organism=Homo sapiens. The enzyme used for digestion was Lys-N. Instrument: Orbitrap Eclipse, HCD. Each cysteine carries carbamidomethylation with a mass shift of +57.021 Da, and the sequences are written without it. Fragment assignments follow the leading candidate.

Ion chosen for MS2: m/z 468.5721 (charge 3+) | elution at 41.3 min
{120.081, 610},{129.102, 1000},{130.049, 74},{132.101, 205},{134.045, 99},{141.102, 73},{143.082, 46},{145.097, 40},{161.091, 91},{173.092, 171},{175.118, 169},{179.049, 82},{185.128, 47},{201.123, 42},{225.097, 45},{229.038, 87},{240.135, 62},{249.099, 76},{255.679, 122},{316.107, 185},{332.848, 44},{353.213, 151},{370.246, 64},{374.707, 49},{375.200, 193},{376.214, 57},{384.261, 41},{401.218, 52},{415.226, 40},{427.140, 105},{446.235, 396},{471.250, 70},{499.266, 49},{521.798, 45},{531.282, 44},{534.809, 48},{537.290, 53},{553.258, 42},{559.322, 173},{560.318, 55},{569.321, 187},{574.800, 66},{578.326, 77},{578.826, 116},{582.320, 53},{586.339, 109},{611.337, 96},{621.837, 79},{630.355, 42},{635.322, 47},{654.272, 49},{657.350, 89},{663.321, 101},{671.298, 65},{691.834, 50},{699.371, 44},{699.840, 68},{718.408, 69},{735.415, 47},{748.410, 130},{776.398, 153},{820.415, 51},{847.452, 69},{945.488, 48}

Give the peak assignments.
imm. F 120.081
y_1 179.049
y_2 316.107
internal-FNI 375.200
b_7-18^2 415.226
y_3-17 427.140
b_5-17 569.321
b_5 586.339
y_5-17 654.272
y_5 671.298
b_7 847.452

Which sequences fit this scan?
KRLGMFNIQHC
Confidence: high, 99%

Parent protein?
Alpha-1-antitrypsin (SERPINA1, P01009), residues 246 to 256.

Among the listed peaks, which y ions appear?
y1, y2 and y5.

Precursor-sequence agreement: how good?
The m/z should be 468.5727 in theory, so the error is -1.2 ppm.

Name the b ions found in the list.
b5 and b7.